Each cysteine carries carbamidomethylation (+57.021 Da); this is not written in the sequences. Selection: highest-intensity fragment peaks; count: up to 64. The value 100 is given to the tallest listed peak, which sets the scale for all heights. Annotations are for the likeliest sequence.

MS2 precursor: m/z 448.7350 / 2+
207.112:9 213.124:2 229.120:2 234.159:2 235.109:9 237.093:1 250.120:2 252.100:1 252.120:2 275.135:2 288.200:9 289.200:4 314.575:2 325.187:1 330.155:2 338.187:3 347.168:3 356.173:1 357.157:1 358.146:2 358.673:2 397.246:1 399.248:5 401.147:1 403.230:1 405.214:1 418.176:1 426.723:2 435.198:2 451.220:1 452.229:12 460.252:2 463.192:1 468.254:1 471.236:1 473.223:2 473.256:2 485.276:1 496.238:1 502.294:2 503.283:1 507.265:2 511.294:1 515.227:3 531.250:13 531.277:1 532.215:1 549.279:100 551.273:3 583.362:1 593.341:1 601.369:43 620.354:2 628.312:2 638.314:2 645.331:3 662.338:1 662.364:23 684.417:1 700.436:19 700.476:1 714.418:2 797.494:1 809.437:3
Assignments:
  338.187 y2
  452.229 y3
  549.279 y4
  662.364 y5
  809.437 y6
  405.214 y6^2+
  235.109 b2
  435.198 y3-17
  645.331 y5-17
  207.112 a2
  325.187 int(LPN)
Putative peptide: SFLPNYR 0.99
Modified residues: none; Error: +0.3 ppm; Explained intensity: 50%; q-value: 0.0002; Protein match: Glutamine-dependent NAD(+) synthetase (nadE, A0A0H3CE54); Position in protein: 125-131

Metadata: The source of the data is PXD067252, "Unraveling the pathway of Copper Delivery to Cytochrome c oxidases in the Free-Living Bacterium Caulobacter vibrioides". Sample source (organism): Caulobacter vibrioides NA1000. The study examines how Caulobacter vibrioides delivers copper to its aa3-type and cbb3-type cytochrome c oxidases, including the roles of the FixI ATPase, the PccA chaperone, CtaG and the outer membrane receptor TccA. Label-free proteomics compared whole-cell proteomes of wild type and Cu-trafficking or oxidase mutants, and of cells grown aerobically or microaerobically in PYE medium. Sample details: strain: NA1000; material: whole cells. Enzyme used for proteolysis: trypsin. These spectra were measured on timsTOF Pro.